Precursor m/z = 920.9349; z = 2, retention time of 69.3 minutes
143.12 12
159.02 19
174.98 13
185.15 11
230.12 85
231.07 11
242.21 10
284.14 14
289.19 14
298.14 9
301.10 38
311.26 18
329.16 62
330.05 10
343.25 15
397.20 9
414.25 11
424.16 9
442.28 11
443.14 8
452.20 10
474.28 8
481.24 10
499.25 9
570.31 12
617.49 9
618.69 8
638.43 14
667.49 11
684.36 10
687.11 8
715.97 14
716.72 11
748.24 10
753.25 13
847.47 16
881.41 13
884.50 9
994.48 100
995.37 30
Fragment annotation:
174.98  y(1)
289.19  y(2)
452.20  y(3)
638.43  y(4)
753.25  y(5)
994.48  y(8)
230.12  b(3)
329.16  b(4)
442.28  b(5)
499.25  b(6)
570.31  b(7)
684.36  b(8)
847.47  b(9)
311.26  b(4)-H2O
424.16  b(5)-H2O
481.24  b(6)-H2O
301.10  a(4)
414.25  a(5)
995.37  y(8) isotope
Proposed peptides:
1. SAAVLGANYPGSDWYNR [very strong, 99%]
Modifications: none | Share of listed intensity explained: 68% | Bonds covered: 12 of 16 | Protein: Outer membrane protein assembly factor BamD (bamD, A0ABU5LU63) | Protein positions: 232-248 | Measured neutral mass: 1839.855 Da | Stretches of unproven order: S1-A3, P10-S12

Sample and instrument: Organisms in this study: Rhizobium sp. Leaf68 and Sphingomonas sp. Leaf257. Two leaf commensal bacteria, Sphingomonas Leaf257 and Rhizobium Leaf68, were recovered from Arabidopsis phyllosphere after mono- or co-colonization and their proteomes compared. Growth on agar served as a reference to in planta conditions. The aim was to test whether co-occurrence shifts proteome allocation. Cell pellets lysed in urea with sonication, reduced, alkylated, trypsin digested, C18 desalted; analysed by nanoUPLC on Orbitrap Fusion Tribrid, 3% ACN/0.1% FA resolubilization. The peptides come from proteins digested with trypsin. Mass spectrometer: Orbitrap Fusion. Fragmentation method: HCD. Fragment masses are of low resolution, good to about 0.5 m/z.